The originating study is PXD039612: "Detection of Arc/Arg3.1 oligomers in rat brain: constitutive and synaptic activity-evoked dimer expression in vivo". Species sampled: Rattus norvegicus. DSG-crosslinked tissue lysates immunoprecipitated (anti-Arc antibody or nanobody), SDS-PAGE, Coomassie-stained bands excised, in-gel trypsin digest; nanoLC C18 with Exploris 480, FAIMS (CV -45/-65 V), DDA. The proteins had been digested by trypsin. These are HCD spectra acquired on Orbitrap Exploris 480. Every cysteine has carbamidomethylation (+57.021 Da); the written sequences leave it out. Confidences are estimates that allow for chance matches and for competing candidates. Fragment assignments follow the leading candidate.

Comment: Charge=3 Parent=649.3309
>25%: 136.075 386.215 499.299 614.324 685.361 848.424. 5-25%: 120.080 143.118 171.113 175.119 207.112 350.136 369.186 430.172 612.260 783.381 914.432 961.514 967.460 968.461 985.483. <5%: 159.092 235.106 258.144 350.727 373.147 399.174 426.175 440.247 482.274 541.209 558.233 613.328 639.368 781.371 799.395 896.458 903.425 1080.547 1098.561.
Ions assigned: {"136.08": "Imm-Y", "143.12": "a2", "159.09": "Imm-W", "171.11": "b2", "175.12": "y1", "207.11": "internal-YA-CO", "235.11": "internal-YA", "258.14": "b3", "350.14": "internal-YAD", "369.19": "y3-NH3", "386.22": "y3", "430.17": "internal-QWD", "482.27": "y4-NH3", "499.30": "y4", "558.23": "internal-QQWD", "613.33": "b6", "614.32": "y5", "685.36": "y6", "848.42": "y7", "914.43": "b8", "961.51": "y8", "967.46": "b9-H2O", "968.46": "b9-NH3", "985.48": "b9", "1080.55": "b10-H2O", "1098.56": "b10"}
Peptide: GLSVQQWDAIYADLPNR (confident, 99%)
Modified residues: none
Formula: C87H132N24O27
Monoisotopic mass: 1944.9694 Da
Error: +0.8 ppm
Backbone bonds with an ion: 11 of 16
Taxon: Rattus norvegicus
Observed mass: 1944.971 Da
Stretches of unproven order: G1-L2, V4-Q6, W7-D8, P15-N16